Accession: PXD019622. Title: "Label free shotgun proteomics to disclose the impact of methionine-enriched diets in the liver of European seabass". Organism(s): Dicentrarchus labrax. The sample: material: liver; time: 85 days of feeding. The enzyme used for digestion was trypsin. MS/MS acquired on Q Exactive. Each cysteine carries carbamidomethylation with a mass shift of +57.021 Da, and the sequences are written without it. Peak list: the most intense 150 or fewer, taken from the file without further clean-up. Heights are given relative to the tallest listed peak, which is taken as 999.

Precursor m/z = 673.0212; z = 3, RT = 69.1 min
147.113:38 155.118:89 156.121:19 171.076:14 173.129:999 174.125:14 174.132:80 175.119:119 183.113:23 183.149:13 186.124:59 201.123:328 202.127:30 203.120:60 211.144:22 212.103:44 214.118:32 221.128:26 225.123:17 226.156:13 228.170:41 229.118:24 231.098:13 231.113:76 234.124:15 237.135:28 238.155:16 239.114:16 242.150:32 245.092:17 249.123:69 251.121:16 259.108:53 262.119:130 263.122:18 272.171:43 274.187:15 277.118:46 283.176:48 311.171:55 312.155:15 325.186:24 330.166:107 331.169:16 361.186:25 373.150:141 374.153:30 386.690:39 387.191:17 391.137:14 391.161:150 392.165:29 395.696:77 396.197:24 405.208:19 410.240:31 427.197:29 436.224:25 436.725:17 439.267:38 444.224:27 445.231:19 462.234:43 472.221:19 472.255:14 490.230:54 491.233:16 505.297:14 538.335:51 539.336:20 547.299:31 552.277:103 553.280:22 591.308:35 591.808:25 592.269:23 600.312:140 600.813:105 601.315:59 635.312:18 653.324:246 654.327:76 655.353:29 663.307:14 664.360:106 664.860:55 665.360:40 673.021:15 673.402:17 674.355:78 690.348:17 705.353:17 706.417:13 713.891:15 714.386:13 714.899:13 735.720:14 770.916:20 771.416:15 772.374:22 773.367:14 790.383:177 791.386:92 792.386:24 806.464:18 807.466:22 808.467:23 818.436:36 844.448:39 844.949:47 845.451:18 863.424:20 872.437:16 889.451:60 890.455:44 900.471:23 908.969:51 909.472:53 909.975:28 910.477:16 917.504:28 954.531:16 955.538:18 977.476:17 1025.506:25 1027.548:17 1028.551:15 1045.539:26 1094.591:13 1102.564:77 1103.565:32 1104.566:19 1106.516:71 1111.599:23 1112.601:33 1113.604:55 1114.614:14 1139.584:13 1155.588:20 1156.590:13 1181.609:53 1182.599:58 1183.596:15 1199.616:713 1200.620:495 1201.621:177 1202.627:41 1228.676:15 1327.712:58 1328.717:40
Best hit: TVEFNVKPGGVVHTFTER (99%)
Elemental formula: C91H141N25O27 | Monoisotopic mass: 2016.0429 Da | Explained intensity: 83% | Bonds covered: 14 of 17 | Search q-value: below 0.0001 | Source protein: Myeloid-derived growth factor (mydgf, A0A8C4HGZ6) | Order not fixed by the main ion series: T1-V2, G10-V11, T16-E17
Explained peaks: 173.129 = a(2); 174.132 = a(2) iso1; 175.119 = y(1); 183.113 = b(2)-H2O; 186.124 = NV-CO internal; 201.123 = b(2); 202.127 = b(2) iso1; 212.103 = PGG internal; 214.118 = NV internal; 221.128 = TF-CO internal; 226.156 = KP internal; 228.170 = VK internal; 229.118 = VE internal; 231.098 = TE internal; 231.113 = TF-H2O internal; 234.124 = FN-CO internal; 237.135 = VH internal; 239.114 = HT internal; 249.123 = TF internal; 259.108 = EF-H2O internal; 262.119 = FN internal; 263.122 = FN internal iso1; 277.118 = EF internal; 283.176 = KPG internal; 311.171 = PGGV internal; 312.155 = b(3)-H2O; 330.166 = b(3); 331.169 = b(3) iso1; 361.186 = FNV internal; 373.150 = EFN-H2O internal; 374.153 = EFN-H2O internal iso1; 386.690 = y(6)-H2O 2+; 387.191 = y(6)-H2O 2+ iso1; 391.161 = EFN internal; 392.165 = EFN internal iso1; 395.696 = y(6) 2+; 396.197 = y(6) 2+ iso1; 405.208 = y(3); 410.240 = PGGVV internal; 436.224 = y(7)-H2O 2+; 436.725 = y(7)-H2O 2+ iso1; 439.267 = NVKP internal; 490.230 = VEFN internal; 491.233 = VEFN internal iso1; 547.299 = PGGVVH internal; 552.277 = y(4); 553.280 = y(4) iso1; 591.308 = y(11)-H2O 2+; 591.808 = y(11)-H2O 2+ iso1; 600.312 = y(11) 2+; 600.813 = y(11) 2+ iso1; 601.315 = y(11) 2+ iso2; 635.312 = y(5)-H2O; 653.324 = y(5); 654.327 = y(5) iso1; 655.353 = y(12)-H2O 2+; 664.360 = y(12) 2+; 664.860 = y(12) 2+ iso1; 665.360 = y(12) 2+ iso2; 673.021 = p 3+; 690.348 = b(6); 713.891 = y(13) 2+; 714.386 = y(13) 2+ iso1; 770.916 = y(14) 2+; 771.416 = y(14) 2+ iso1; 772.374 = y(6)-H2O; 790.383 = y(6); 791.386 = y(6) iso1; 792.386 = y(6) iso2; 818.436 = b(7); 844.448 = y(15) 2+; 844.949 = y(15) 2+ iso1; 845.451 = y(15) 2+ iso2; 889.451 = y(7); 890.455 = y(7) iso1; 908.969 = y(16) 2+; 909.472 = y(16) 2+ iso1; 909.975 = y(16) 2+ iso2; 910.477 = y(16) 2+ iso3; 1045.539 = y(9); 1102.564 = y(10); 1103.565 = y(10) iso1; 1104.566 = y(10) iso2; 1181.609 = y(11)-H2O; 1182.599 = y(11)-NH3; 1183.596 = y(11)-NH3 iso1; 1199.616 = y(11); 1200.620 = y(11) iso1; 1201.621 = y(11) iso2; 1202.627 = y(11) iso3; 1327.712 = y(12); 1328.717 = y(12) iso1